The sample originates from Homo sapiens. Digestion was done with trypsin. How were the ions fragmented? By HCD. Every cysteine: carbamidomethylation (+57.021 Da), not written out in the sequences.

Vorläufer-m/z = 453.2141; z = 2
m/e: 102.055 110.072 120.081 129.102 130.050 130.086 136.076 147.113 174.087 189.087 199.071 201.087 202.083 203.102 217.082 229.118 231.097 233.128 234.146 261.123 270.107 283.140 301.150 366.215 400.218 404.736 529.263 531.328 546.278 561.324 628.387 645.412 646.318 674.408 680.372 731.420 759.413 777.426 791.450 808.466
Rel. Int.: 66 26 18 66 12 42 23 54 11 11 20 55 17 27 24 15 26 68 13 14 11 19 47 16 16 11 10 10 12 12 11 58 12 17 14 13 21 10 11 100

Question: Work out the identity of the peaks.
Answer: [(202.083, "b2 +NS"), (301.150, "b3 +V"), (400.218, "b4 +V"), (529.263, "b5 +E"), (201.087, "y2-H2O"), (283.140, "b3-H2O"), (174.087, "a2"), (102.055, "E immonium")]

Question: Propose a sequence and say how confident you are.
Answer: NSVVEASEA
Estimated confidence: firm
Lower-ranked matches: nothing close